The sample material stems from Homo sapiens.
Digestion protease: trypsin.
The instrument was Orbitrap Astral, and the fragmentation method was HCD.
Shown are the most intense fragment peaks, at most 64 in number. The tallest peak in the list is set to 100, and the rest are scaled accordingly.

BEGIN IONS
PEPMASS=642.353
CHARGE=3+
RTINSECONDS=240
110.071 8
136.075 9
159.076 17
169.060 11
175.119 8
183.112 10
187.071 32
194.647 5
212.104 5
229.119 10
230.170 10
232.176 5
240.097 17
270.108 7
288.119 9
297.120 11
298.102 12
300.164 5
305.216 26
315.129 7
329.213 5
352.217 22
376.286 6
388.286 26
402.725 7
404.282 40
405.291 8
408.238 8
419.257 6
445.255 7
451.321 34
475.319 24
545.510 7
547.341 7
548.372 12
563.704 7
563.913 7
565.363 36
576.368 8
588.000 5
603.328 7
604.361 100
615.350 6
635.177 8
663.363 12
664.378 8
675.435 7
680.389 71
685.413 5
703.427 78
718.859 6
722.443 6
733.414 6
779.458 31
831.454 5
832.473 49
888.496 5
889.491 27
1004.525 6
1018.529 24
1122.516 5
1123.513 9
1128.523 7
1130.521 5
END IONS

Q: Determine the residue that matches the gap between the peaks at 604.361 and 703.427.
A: For a gap of 99.066, the match is valine (V), with residue mass 99.068.

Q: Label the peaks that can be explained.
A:
y1: 451.32
y2: 565.36
y3: 680.39
y4: 779.46
b1: 404.28
b2: 475.32
b3: 604.36
b4: 703.43
b5: 832.47
b6: 889.49
b7: 1018.53
y3-17: 663.36
y5-18^2+: 445.26
b4-18: 685.41
a1: 376.29
a3: 576.37
a4: 675.44
internal-EG-28: 159.08
internal-EG-18: 169.06
internal-EG: 187.07
internal-EV: 229.12
internal-GEQ-18: 297.12
internal-GEQ: 315.13
intact tag: 305.22

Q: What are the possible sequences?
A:
1) [TMTpro]-VAEVEGEQVDNK[TMTpro], probability 0.99

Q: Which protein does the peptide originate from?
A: Mitochondrial proton/calcium exchanger protein (LETM1, O95202), residues 452 to 463.

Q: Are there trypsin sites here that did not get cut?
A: None.

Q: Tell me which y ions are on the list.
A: y1, y2, y3 and y4.